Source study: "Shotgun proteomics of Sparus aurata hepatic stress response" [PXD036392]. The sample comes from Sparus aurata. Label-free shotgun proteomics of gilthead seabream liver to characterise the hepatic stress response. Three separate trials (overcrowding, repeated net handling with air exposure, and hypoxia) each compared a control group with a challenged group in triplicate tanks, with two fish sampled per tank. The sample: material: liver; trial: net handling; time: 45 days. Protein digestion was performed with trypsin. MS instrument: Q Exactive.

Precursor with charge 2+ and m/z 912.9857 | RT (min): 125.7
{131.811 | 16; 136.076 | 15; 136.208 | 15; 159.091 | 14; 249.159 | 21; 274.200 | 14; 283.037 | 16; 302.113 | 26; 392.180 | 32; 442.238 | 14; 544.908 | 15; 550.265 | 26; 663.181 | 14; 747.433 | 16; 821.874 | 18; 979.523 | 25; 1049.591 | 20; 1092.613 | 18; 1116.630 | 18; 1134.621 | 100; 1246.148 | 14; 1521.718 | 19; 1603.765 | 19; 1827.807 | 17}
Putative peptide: LYDWIPQNDLLGHLK - 0.60
Peak labels:
* 1134.621 = y10
* 392.180 = b3
* 1116.630 = y10-H2O
* 249.159 = a2
* 136.076 = immonium Y
* 159.091 = immonium W